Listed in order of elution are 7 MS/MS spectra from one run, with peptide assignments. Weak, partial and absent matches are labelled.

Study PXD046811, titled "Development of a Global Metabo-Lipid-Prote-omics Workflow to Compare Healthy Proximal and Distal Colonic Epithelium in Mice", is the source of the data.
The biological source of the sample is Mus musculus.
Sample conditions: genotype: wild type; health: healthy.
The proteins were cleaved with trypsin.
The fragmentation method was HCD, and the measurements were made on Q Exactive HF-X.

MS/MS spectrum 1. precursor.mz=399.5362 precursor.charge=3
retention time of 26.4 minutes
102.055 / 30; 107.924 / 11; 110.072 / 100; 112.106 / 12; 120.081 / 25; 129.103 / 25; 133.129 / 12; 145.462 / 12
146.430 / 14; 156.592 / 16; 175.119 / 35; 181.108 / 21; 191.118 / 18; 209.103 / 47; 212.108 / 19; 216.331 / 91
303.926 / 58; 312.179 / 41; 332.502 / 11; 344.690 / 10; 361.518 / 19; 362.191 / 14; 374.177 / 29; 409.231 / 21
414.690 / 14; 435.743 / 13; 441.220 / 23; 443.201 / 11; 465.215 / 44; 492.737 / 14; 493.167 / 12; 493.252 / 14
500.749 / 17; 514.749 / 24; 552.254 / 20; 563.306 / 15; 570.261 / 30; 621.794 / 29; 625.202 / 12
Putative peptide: NPDLGHGPPHR
Conf.: very high
What each peak is: y1 +R (175.119); y2 +H (312.179); y2++ (156.592); y3 +P (409.231); y5 +GP (563.306); y8++ +LGH (435.743); y9++ +D (493.252); imm H (110.072)

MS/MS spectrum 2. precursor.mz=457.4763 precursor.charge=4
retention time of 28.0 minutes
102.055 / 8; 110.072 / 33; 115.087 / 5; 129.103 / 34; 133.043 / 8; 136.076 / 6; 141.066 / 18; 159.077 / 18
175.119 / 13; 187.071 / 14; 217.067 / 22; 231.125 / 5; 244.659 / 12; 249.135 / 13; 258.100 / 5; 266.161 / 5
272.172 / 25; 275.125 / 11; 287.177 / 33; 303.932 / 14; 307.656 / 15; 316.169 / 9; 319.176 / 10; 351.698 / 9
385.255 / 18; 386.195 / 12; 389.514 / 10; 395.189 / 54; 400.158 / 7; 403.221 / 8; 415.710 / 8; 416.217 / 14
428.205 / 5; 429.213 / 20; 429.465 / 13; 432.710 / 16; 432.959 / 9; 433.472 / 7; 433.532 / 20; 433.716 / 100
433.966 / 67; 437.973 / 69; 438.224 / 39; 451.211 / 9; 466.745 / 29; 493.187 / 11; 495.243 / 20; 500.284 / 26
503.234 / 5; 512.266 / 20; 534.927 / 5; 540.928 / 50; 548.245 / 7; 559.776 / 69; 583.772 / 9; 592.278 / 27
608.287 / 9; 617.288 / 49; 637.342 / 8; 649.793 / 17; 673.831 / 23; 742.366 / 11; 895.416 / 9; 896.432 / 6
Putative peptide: LHERTHTGEKPYAC[Carbamidomethyl]K
Conf.: very low
What each peak is: y7 (895.416); b5 (637.342); b5++ (319.176); b7++ +HT (438.224); b8++ +G (466.745); y1-H2O (129.103); imm E (102.055); imm H (110.072); imm C(cam) (133.043); imm Y (136.076)

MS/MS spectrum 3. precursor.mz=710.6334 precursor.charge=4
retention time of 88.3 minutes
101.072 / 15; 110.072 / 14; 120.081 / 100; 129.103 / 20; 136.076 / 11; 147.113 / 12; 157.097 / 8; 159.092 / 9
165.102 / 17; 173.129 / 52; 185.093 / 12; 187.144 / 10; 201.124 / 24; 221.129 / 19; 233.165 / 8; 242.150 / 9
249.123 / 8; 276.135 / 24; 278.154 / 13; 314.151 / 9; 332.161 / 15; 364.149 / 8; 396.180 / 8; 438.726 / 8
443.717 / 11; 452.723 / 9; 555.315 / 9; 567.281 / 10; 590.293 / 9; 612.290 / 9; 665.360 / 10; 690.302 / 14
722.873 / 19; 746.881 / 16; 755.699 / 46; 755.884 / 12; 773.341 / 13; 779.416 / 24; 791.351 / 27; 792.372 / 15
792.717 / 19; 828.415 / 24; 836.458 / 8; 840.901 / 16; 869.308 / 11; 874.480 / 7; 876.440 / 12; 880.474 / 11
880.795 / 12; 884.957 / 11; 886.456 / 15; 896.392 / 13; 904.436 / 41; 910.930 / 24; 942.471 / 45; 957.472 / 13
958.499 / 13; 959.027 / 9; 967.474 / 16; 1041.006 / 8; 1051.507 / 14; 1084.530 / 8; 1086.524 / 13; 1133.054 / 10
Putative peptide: TVPKEISPDTTLLDLQNNDISELRK
Conf.: high
What each peak is: y1 +K (147.113); y11++ (665.360); y12++ +D (722.873); y13++ +L (779.416); y23+++ (880.474); b2 +TV (201.124); b5 +PKE (555.315); y1-H2O (129.103); a2 (173.129); imm Q (101.072)

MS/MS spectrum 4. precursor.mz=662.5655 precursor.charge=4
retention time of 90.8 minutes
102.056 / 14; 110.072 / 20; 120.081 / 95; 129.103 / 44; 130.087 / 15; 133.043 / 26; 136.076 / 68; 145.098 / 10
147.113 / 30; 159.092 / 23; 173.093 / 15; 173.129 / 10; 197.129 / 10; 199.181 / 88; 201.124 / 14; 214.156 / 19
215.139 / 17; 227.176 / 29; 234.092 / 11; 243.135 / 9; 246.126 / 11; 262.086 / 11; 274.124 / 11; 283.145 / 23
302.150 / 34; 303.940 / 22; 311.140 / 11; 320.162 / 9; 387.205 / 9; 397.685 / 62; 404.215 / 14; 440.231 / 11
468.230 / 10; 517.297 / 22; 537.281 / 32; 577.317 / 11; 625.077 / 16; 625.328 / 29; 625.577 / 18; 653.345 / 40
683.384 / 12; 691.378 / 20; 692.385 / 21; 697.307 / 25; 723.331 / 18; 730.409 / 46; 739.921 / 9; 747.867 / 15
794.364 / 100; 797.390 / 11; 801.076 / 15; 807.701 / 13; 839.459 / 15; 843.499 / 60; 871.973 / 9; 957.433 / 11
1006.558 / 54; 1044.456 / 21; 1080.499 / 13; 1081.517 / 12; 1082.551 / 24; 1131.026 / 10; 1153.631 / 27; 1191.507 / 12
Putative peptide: LLC[Carbamidomethyl]TGDDFGKVHLFSYPC[Carbamidomethyl]SQFR
Conf.: high
What each peak is: y4 (537.281); y5 +C[Carbamidomethyl] (697.307); y6 +P (794.364); y6++ (397.685); y7 +Y (957.433); y8 +S (1044.456); y9 +F (1191.507); y18++ (1080.499); y19++ +T (1131.026); y20+++ +C[Carbamidomethyl] (807.701); b2 +LL (227.176); b3 +C[Carbamidomethyl] (387.205); a2 (199.181); imm H (110.072); imm F (120.081); imm C(cam) (133.043); imm Y (136.076)
Another precursor seems to contribute: ATFYLNVLEQK (2+), giving y1 (147.113); b2 (173.093); b3 (320.162); y3 (404.215); y4 (517.297); y6 (730.409); y7 (843.499); y8 (1006.558); y9 (1153.631)

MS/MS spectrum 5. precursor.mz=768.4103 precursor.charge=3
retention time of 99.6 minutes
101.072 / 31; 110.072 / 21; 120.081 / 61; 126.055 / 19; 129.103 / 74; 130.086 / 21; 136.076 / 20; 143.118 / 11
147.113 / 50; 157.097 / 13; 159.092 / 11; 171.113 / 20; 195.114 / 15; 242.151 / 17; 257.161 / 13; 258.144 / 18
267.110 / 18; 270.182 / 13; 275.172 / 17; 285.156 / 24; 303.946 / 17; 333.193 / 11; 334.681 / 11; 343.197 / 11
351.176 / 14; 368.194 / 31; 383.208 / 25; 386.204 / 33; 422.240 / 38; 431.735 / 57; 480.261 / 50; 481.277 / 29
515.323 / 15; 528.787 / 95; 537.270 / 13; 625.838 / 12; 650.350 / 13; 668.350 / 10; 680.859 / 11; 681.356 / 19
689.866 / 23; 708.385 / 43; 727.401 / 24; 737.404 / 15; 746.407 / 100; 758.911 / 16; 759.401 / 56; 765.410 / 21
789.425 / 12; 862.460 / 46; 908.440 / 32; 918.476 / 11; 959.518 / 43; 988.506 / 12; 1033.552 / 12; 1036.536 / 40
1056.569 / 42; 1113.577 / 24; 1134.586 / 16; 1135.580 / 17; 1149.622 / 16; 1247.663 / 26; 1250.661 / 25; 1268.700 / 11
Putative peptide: VHNPFLPTPMLPPPPPPPMAR
Conf.: high
What each peak is: y6 (668.350); y6++ (334.681); y7 +P (765.410); y7++ (383.208); y8 +P (862.460); y8++ (431.735); y9 +P (959.518); y9++ (480.261); y10 +P (1056.569); y10++ (528.787); b3 +VHN (351.176); b6 +PFL (708.385); b10 (1134.586); b11 +L (1247.663); y15-H2O++ (789.425); imm H (110.072); imm F (120.081)
Another precursor seems to contribute: VAVMFNFPDPATVK (2+), giving y1 (147.113); b2 (171.113); b3 (270.182); y5 (515.323); y7 (727.401); y9 (988.506); y10 (1135.580)

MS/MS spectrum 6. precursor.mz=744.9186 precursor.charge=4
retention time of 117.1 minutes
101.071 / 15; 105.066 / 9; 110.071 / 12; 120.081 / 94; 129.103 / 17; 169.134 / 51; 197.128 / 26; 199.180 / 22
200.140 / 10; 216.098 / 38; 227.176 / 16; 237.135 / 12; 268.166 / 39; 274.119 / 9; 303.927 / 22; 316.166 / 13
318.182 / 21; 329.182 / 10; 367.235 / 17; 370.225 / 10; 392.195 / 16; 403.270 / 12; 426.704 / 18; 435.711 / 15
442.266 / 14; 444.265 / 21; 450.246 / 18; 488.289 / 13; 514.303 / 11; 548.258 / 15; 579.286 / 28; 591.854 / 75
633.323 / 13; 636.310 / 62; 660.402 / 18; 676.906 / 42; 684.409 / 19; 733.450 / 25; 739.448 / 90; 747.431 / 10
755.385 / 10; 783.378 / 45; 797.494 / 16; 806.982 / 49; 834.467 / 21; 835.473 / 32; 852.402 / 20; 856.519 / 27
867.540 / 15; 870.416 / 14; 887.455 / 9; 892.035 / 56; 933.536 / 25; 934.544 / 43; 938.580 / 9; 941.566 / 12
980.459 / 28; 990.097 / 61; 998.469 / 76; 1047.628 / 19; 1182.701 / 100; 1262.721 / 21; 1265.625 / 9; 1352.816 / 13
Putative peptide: HVNVEGFSQPVAVFLGIPFAKPPLGSLR
Conf.: very high
What each peak is: y7 (739.448); y7++ (370.225); y8 +K (867.540); y9 +A (938.580); y11 +PF (1182.701); y11++ (591.854); y13 +GI (1352.816); y13++ (676.906); y14++ +L (733.450); y15++ +F (806.982); y16++ +V (856.519); y17++ +A (892.035); y18++ +V (941.566); y19++ +P (990.097); y19+++ (660.402); b2 +HV (237.135); b4 +NV (450.246); b5 +E (579.286); b6 +G (636.310); b7 +F (783.378); b7++ (392.195); b8 +S (870.416); b8++ (435.711); b9 +Q (998.469); b10++ +P (548.258); b12 +VA (1265.625); b12++ (633.323); b8-H2O (852.402); b8-H2O++ (426.704); b9-H2O (980.459); a7 (755.385); internal-PV-CO (169.134); internal-PV (197.128); internal-AK (200.140); internal-SQ (216.098); internal-PVA (268.166); internal-PFA (316.166); internal-AVF (318.182); internal-PVAV (367.235); internal-PVAVF (514.303); imm Q (101.071); imm H (110.071); imm F (120.081)

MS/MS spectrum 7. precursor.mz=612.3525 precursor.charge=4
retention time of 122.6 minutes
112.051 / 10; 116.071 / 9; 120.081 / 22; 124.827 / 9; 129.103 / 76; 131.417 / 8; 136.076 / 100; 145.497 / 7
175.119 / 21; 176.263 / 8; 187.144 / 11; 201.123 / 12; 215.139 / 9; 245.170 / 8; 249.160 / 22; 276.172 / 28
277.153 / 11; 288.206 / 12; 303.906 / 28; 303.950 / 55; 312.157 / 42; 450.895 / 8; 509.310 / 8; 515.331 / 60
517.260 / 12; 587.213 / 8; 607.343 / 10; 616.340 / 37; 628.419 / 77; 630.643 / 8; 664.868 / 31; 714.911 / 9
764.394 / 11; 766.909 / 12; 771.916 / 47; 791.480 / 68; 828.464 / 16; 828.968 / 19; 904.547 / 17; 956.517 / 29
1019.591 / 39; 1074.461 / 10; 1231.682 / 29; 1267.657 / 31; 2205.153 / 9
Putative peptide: FKPFRVEIVDPVDIYLNLLR
Conf.: very high
What each peak is: y1 +R (175.119); y2 +L (288.206); y4 +NL (515.331); y5 +L (628.419); y6 +Y (791.480); y7 +I (904.547); y8 +D (1019.591); b2 +FK (276.172); b10 (1231.682); b10++ (616.340); b11++ +P (664.868); b13++ +VD (771.916); b14++ +I (828.464); b10-H2O++ (607.343); internal-IY-CO (249.160); internal-IY (277.153); internal-VDP (312.157); imm F (120.081); imm Y (136.076); b14++ iso1 (828.968)